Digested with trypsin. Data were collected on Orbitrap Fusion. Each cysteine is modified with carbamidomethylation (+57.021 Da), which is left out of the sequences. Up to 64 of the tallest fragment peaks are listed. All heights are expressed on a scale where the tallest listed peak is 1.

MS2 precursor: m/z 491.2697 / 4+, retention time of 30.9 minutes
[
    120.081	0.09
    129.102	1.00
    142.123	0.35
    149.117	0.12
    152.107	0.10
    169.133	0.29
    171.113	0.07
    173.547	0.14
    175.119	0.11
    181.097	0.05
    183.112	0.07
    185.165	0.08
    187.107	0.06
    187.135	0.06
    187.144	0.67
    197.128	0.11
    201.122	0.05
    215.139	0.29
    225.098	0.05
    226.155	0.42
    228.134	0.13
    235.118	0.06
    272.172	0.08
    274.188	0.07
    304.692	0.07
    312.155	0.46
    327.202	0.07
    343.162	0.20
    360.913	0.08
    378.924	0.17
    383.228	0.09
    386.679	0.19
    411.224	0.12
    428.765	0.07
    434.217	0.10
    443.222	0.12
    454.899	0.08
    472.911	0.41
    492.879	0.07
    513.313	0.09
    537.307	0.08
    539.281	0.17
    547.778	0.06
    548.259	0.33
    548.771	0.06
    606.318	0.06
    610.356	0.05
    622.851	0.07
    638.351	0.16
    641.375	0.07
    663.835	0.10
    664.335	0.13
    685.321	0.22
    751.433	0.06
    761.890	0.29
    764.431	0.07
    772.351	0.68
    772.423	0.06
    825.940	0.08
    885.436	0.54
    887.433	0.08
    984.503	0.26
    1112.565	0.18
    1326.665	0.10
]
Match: ITPKPVDVQVISHNMQR - high, 99%
Calculated monoisotopic mass: 1961.0517 Da
Error: -1.0 ppm
Matched intensity: 61%
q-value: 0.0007
Measured neutral mass: 1961.050 Da
Residues the ladder does not order: I1-T2, P5-V6, M15-Q16
Peaks accounted for: 772.351 (y6); 187.144 (a2); 885.436 (y7); 312.155 (int PVD); 226.155 (int PK); 548.259 (y4); 761.890 (y13^2+); 215.139 (b2); 984.503 (y8); 685.321 (y5); 343.162 (y5^2+); 386.679 (y6^2+); 1112.565 (y9); 539.281 (int PVDVQ); 638.351 (int PVDVQV); 664.335 (y11^2+ 13C); 228.134 (int VQ); 411.224 (int PVDV); 443.222 (y7^2+); 175.119 (y1); 197.128 (b2-18); 434.217 (y3); 1326.665 (y11); 663.835 (y11^2+); 825.940 (y14^2+); 327.202 (int TPK); 183.112 (int IS-18); 547.778 (y9-18^2+); 751.433 (b7); 606.318 (y10^2+); 201.122 (int IS); 225.098 (int SH)